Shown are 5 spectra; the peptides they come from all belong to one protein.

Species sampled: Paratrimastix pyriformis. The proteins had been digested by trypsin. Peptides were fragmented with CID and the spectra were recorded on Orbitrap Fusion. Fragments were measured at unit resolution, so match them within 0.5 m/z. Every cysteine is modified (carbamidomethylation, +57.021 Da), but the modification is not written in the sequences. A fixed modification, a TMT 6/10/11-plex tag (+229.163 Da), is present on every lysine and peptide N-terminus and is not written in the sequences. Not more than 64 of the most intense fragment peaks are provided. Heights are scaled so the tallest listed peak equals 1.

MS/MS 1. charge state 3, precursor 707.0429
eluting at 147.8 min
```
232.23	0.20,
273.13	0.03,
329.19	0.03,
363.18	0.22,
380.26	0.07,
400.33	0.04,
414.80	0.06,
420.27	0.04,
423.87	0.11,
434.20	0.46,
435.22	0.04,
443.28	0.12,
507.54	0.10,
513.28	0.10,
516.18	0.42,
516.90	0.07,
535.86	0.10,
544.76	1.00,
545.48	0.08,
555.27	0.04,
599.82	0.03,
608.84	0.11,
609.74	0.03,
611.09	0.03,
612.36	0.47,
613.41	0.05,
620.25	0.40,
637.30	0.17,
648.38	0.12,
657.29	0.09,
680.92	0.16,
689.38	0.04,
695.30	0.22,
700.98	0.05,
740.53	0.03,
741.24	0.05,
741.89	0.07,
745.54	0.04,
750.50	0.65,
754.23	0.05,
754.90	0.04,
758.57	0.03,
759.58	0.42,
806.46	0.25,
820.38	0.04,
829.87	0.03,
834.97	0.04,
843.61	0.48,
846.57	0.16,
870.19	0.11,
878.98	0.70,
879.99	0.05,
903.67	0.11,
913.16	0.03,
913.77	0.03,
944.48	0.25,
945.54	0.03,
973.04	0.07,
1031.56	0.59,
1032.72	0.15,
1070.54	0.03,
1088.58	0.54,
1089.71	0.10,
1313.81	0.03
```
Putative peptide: VALVFSGQGPQWWAMGR, firm, 99%
Peak labels:
y2: 232.23
y3: 363.18
y4: 434.20
y5: 620.25
y6: 806.46
y10^2: 608.84
y11^2: 637.30
y12^2: 680.92
b1: 329.19
b2: 400.33
b3: 513.28
b4: 612.36
b5: 759.58
b6: 846.57
b6^2: 423.87
b7: 903.67
b11: 1313.81
b11^2: 657.29
b12^2: 750.50
b13^2: 843.61
b14^2: 878.98
b15^2: 944.48
b16^2: 973.04
y13-H2O^2: 745.54
b11-H2O^2: 648.38
b14-H2O^2: 870.19
b8-H2O^2 or y8-H2O^2: 507.54
y8^2 or b8^2: 516.18
b9-H2O^2 or y9-H2O^2: 535.86
y9^2 or b9^2: 544.76
y8 or b8: 1031.56
y9 or b9: 1088.58
y4 M+1: 435.22
b4 M+1: 613.41

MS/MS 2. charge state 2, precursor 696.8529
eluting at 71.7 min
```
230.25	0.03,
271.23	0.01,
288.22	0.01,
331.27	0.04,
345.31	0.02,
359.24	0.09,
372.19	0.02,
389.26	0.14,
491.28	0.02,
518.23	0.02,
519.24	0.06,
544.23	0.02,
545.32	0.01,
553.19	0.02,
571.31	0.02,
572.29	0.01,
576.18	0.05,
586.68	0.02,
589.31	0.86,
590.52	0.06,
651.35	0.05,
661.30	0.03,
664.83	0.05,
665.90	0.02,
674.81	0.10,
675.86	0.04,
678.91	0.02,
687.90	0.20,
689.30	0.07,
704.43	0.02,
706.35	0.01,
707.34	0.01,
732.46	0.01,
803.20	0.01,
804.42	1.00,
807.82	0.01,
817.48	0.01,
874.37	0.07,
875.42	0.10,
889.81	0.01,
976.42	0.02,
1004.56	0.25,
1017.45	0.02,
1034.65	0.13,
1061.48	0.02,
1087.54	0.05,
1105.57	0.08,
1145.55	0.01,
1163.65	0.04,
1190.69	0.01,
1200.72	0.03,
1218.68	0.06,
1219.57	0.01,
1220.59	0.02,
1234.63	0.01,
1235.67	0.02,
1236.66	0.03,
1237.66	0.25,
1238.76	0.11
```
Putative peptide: ECGLDAETLR, firm, 99%
Peak labels:
y3: 389.26
y5: 589.31
y6: 704.43
y8: 874.37
y9: 1034.65
b1: 359.24
b2: 519.24
b3: 576.18
b4: 689.30
b5: 804.42
b6: 875.42
b7: 1004.56
b8: 1105.57
b9: 1218.68
y3-NH3: 372.19
y5-H2O: 571.31
b8-H2O: 1087.54
b9-H2O: 1200.72
a1: 331.27
a4: 661.30
a7: 976.42
precursor-H2O^2: 687.90
b9 M+1: 1219.57

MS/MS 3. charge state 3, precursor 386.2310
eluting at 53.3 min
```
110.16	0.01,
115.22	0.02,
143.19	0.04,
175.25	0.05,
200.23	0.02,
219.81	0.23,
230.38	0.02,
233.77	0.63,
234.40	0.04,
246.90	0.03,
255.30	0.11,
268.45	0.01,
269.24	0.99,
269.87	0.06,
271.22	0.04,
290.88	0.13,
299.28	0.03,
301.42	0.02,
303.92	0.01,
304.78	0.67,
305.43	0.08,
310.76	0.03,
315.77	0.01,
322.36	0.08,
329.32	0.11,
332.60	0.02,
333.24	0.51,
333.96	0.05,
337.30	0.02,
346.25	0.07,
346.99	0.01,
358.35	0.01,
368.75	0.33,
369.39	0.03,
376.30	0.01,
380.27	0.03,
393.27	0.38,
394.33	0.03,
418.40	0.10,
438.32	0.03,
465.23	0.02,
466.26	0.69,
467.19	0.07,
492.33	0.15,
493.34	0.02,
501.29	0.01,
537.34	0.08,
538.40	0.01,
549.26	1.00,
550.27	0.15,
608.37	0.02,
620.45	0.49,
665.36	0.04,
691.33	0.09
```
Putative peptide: VHAAGVAFR, firm, 99%
Peak labels:
y1: 175.25
y2: 322.36
y3: 393.27
y4: 492.33
y4^2: 246.90
y5: 549.26
y6: 620.45
y6^2: 310.76
y7: 691.33
y7^2: 346.25
b1: 329.32
b2: 466.26
b2^2: 233.77
b3: 537.34
b3^2: 269.24
b4^2: 304.78
b5: 665.36
b5^2: 333.24
b7^2: 418.40
a1: 301.42
a2: 438.32
y3 M+1: 394.33
b2 M+1: 467.19
y4 M+1: 493.34
b3 M+1: 538.40
y5 M+1: 550.27

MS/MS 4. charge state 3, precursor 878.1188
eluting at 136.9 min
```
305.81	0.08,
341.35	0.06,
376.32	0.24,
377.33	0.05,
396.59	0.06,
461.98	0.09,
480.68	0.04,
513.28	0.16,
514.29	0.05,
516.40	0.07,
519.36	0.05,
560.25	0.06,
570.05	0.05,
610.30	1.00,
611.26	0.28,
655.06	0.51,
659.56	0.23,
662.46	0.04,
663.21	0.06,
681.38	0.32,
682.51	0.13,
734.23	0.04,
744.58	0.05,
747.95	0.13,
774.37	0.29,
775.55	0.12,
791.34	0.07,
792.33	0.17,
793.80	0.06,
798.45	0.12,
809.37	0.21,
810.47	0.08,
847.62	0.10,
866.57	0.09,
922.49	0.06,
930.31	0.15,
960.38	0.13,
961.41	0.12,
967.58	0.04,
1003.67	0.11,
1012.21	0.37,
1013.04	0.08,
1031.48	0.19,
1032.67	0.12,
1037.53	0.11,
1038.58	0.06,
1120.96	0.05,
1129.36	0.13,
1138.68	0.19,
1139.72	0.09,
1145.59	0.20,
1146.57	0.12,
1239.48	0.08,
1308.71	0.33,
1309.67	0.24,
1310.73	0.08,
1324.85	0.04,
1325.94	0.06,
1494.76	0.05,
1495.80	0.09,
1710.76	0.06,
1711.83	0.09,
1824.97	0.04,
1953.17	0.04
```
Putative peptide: GCLVDWANYWTDIQAPHK, firm, 99%
Peak labels:
y1: 376.32
y2: 513.28
y3: 610.30
y3^2: 305.81
y4: 681.38
y4^2: 341.35
y5: 809.37
y6: 922.49
y6^2: 461.98
y7: 1037.53
y7^2: 519.36
y8: 1138.68
y8^2: 570.05
y9: 1324.85
y10^2: 744.58
y13^2: 930.31
b3: 560.25
b4: 659.56
b5: 774.37
b6: 960.38
b6^2: 480.68
b7: 1031.48
b7^2: 516.40
b8: 1145.59
b9: 1308.71
b9^2: 655.06
b10: 1494.76
b10^2: 747.95
b11^2: 798.45
b12: 1710.76
b15^2: 1012.21
b17^2: 1129.36
y5-H2O: 791.34
b14-H2O^2: 967.58
y5-NH3 or y11-H2O^2: 792.33
y1 M+1: 377.33
y2 M+1: 514.29
y3 M+1: 611.26
y4 M+1: 682.51
b5 M+1: 775.55
y5 M+1: 810.47
b7 M+1: 1032.67
y7 M+1: 1038.58
y8 M+1: 1139.72
b8 M+1: 1146.57
b9 M+1: 1309.67

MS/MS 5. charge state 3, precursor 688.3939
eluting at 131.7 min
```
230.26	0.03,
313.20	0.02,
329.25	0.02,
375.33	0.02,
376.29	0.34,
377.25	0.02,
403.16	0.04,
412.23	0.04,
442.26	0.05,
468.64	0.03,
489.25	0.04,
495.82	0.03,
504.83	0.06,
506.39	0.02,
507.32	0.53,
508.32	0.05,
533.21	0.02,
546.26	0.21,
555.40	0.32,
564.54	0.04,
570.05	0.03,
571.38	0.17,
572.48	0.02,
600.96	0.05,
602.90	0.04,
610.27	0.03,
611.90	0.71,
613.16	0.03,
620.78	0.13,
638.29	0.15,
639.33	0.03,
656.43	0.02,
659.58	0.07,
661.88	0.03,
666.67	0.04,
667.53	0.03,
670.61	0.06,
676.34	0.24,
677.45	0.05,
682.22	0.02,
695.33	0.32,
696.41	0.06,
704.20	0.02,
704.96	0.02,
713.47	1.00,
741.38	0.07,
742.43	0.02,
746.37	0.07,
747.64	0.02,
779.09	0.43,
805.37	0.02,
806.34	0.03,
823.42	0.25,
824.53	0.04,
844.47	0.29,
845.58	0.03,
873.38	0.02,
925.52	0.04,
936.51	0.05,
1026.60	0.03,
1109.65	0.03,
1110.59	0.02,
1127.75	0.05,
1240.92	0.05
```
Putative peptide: VIEIGPSTTLQGMMK, firm, 99%
Peak labels:
y1: 376.29
y2: 507.32
y3: 638.29
y4: 695.33
y5: 823.42
y5^2: 412.23
y6: 936.51
y8^2: 570.05
y10^2: 661.88
b1: 329.25
b2: 442.26
b3: 571.38
b5: 741.38
b7: 925.52
b8: 1026.60
b9: 1127.75
b9^2: 564.54
b10: 1240.92
b10^2: 620.78
b12^2: 713.47
b13^2: 779.09
b14^2: 844.47
b9-H2O: 1109.65
b9-H2O^2: 555.40
b10-H2O^2: 611.90
b11-H2O^2 or b11-NH3^2: 676.34
y1 M+1: 377.25
y2 M+1: 508.32
b3 M+1: 572.48
y3 M+1: 639.33
y4 M+1: 696.41
b5 M+1: 742.43
y5 M+1: 824.53
b9-H2O M+1: 1110.59

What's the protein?
Highly reducing polyketide synthase sdnO (PAPYR_8743, A0ABQ8UFG9).